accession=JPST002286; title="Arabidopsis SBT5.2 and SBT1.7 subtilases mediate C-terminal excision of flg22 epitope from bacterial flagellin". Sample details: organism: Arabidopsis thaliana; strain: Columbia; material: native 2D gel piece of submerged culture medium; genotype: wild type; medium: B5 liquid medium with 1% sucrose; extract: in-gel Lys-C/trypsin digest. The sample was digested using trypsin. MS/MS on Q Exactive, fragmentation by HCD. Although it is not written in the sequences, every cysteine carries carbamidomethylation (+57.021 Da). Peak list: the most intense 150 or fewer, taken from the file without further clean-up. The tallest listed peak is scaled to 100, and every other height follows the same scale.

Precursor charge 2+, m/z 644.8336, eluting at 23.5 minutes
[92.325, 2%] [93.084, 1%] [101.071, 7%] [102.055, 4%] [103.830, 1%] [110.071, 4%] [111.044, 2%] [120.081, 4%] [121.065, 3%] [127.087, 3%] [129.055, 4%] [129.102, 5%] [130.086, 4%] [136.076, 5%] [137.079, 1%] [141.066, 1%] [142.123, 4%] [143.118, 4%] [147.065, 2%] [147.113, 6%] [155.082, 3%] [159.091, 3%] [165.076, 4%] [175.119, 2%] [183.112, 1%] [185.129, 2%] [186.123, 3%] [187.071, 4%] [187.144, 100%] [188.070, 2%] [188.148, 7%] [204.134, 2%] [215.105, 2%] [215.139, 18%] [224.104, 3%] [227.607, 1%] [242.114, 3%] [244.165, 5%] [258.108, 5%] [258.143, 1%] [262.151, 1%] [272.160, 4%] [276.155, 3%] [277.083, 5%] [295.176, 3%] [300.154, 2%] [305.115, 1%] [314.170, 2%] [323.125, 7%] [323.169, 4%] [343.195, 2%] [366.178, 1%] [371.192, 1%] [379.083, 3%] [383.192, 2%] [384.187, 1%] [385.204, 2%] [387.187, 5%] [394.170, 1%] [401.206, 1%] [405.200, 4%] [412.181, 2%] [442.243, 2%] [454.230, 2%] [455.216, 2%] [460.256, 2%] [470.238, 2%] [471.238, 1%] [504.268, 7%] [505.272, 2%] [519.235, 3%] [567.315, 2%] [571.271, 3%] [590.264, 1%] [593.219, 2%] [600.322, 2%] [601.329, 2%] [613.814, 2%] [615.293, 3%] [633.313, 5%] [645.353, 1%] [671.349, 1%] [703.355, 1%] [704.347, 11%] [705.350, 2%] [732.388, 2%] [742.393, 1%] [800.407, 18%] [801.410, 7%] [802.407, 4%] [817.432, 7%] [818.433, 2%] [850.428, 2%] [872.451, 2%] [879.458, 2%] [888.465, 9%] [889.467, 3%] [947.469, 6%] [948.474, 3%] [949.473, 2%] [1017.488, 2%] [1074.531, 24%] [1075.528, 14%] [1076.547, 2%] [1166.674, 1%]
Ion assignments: 147.113 y1, 276.155 y2, 405.200 y3, 504.268 y4, 633.313 y5, 704.347 y6, 817.432 y7, 888.465 y8, 1074.531 y10, 215.139 b2, 272.160 b3, 401.206 b4, 129.102 y1-H2O, 130.086 y1-NH3, 258.143 y2-H2O, 387.187 y3-H2O, 615.293 y5-H2O, 800.407 y7-NH3, 383.192 b4-H2O, 454.230 b5-H2O, 567.315 b6-H2O, 187.144 a2, 244.165 a3, 185.129 internal-AL, 187.071 internal-GE, 258.108 internal-GEA, 300.154 internal-IGE, 314.170 internal-EAL, 371.192 internal-IGEA, 102.055 immonium E, 188.148 a2 13C, 505.272 y4 13C, 705.350 y6 13C, 801.410 y7-NH3 13C, 802.407 y7-NH3 13C2, 818.433 y7 13C, 889.467 y8 13C, 1075.528 y10 13C
Candidates:
* TIGEALAEVEEK, 99%
Modified residues: none; Chemical formula: C55H93N13O22; Theoretical neutral mass: 1287.6558 Da; Mass error: -2.5 ppm; Explained intensity: 65%; Bonds covered: 10 of 11; Stretches of unproven order: T1-I2